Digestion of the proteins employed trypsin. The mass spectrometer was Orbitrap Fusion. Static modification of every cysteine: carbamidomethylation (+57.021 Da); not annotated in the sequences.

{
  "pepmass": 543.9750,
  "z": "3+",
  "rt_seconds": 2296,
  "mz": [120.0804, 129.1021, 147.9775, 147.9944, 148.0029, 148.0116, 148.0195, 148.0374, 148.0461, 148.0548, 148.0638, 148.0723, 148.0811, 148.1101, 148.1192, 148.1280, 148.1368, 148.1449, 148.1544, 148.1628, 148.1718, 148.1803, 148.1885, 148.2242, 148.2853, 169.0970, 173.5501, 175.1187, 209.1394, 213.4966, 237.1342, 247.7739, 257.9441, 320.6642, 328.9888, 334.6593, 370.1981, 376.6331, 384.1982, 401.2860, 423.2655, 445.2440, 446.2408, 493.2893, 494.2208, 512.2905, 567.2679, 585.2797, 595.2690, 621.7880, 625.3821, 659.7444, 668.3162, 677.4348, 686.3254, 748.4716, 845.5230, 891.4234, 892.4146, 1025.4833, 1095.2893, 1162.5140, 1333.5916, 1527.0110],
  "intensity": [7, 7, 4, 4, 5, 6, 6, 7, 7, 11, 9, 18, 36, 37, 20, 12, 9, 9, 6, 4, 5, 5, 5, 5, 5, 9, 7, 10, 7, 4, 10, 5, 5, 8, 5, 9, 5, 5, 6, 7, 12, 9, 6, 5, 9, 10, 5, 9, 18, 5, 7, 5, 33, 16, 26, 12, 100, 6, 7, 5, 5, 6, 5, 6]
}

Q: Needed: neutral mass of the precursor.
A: 1628.903 Da, i.e. (m/z − 1.00728) × 3.

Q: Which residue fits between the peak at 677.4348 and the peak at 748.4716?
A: The gap equals 71.0368 and corresponds to alanine (A), which has a residue mass of 71.0371.

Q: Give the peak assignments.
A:
- 175.1187: y1
- 401.2860: y3
- 677.4348: y5
- 748.4716: y6
- 845.5230: y7
- 423.2655: y7(2+)
- 237.1342: b2
- 384.1982: b3
- 585.2797: b5
- 686.3254: b6
- 567.2679: b5-H2O
- 668.3162: b6-H2O
- 334.6593: b6-H2O(2+)
- 209.1394: a2
- 445.2440: PAYL internal
- 120.0804: F immonium

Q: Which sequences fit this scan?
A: {"HVFSNTVPAYLLIR": 0.99}

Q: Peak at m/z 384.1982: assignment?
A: The peak at m/z 384.1982 is assigned to b3, which represents the first 3 residues (HVF), charge 1+.

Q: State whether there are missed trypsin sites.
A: Missed cleavages: none.